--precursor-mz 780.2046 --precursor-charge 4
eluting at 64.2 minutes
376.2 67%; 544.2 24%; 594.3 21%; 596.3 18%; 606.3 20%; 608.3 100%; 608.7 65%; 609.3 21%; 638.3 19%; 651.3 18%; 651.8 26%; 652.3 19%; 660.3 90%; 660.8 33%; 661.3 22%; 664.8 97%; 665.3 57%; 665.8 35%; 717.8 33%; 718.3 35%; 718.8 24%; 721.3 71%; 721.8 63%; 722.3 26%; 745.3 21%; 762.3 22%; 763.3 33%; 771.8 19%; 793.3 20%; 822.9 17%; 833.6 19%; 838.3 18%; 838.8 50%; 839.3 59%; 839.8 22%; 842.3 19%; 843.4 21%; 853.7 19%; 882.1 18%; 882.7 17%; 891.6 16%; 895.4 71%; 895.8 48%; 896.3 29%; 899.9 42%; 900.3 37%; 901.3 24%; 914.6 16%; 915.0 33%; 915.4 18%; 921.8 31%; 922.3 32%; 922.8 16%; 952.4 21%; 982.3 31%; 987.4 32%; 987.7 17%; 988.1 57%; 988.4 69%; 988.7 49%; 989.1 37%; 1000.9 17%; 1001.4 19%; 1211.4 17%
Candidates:
- [TMT6plex]-K[TMT6plex]LEEEQIILEDQNC[Carbamidomethyl]K[TMT6plex]LAK[TMT6plex], 0.99
Modifications: a TMT 6/10/11-plex tag on the N-terminus, a TMT 6/10/11-plex tag on K1, carbamidomethylation on C14, a TMT 6/10/11-plex tag on K15 and a TMT 6/10/11-plex tag on K18
Chemical formula: C126[13C]16H241N29[15N]4O41S
Calculated monoisotopic mass: 3116.7927 Da
Explained intensity: 20%
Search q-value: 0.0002
Measured neutral mass: 3116.789 Da
Annotated peaks:
- 376.2: y1 +K[TMT6plex]
- 839.3: y10++
- 895.4: y11++ +I
- 952.4: y12++ +I
- 608.3: b6++
- 900.3: b11++
- 853.7: b15+++
- 915.0: b17+++ +LA
- 833.6: b10-H2O++

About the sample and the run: Organisms in this study: Homo sapiens and Bos taurus. The study maps C-terminal cyclic imide post-translational modifications in proteins and tests whether the E3 ligase adaptor cereblon recognises them as degrons. Proteomes of tissues (red blood cells, bovine lens) and human cell lines were profiled by TMT-labelled quantitative proteomics to see how cereblon regulates these modifications globally. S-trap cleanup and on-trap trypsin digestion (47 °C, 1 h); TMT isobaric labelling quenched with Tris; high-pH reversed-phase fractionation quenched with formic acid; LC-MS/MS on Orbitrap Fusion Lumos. Recorded for this sample: strain: MM.1S; material: cells. Protein digestion was performed with trypsin. The spectra come from Orbitrap Fusion Lumos, and fragmentation was by CID. Fragments were measured at unit resolution, so match them within 0.5 m/z.